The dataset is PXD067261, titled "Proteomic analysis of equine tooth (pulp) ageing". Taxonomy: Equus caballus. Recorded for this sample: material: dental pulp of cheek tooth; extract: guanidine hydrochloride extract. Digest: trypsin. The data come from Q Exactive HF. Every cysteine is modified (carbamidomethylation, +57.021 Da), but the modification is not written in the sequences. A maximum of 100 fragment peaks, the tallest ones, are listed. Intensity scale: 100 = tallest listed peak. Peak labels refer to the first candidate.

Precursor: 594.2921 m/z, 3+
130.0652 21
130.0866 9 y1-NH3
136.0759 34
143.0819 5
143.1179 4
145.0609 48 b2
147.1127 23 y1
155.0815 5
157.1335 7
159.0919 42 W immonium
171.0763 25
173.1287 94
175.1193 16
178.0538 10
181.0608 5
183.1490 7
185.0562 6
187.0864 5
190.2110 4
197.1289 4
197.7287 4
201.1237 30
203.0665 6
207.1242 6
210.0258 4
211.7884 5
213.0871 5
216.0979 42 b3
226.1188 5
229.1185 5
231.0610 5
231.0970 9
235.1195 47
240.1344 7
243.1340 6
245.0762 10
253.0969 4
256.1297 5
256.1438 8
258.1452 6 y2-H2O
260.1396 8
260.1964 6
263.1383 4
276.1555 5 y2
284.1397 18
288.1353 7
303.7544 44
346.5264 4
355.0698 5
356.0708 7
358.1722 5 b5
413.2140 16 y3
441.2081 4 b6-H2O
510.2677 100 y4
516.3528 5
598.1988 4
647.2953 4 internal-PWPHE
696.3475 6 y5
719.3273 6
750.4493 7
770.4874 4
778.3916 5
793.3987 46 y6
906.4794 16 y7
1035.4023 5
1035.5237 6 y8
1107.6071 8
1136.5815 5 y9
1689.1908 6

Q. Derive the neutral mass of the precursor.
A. 1779.854 Da, which is the difference m/z − 1.00728 multiplied by 3.

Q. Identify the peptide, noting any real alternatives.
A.
* SGAAATWTELPWPHEK (confident, 99%)

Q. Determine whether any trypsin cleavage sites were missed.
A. There are none.

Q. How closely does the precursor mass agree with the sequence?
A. The expected m/z is 594.2933, making the error -2.0 ppm.

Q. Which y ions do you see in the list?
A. y1, y2, y3, y4, y5, y6, y7, y8 and y9.